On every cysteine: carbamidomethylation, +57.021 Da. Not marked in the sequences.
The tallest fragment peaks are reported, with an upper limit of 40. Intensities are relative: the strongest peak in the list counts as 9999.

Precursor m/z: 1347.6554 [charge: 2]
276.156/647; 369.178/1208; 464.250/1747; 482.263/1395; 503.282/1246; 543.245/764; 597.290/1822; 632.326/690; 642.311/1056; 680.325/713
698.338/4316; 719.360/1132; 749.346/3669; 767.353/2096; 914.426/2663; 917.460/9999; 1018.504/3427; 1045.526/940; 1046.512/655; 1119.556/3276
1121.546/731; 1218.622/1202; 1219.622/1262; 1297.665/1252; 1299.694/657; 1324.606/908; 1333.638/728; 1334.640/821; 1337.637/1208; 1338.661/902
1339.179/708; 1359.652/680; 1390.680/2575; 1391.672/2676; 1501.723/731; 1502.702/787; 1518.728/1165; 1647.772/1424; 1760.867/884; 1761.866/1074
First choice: (ac)-LQSLDTSFLEQGDVTTPTSEQVEK
Probability correct: 0.99
Theoretical neutral mass: 2693.2920 Da
Precursor error: +1.6 ppm
Source protein: Mevalonate kinase (MVK, Q03426)
Protein's organism: Homo sapiens
Matched peaks: 917.460 (y8) | 1018.504 (y9) | 1119.556 (y10) | 1391.672 (y13 M+1) | 1390.680 (y13) | 1647.772 (y15) | 1219.622 (y11 M+1) | 503.282 (y4) | 1218.622 (y11) | 1518.728 (y14) | 719.360 (y6) | 1761.866 (y16 M+1) | 642.311 (internal PTSEQV) | 1338.661 (precursor-H2O(2+)) | 1760.867 (y16) | 1334.640 (y12 M+1) | 543.245 (internal PTSEQ) | 1501.723 (y14-NH3) | 1333.638 (y12) | 632.326 (y5) | 276.156 (y2)

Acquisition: Species sampled: Homo sapiens. Protease: trypsin. Fragmentation | HCD.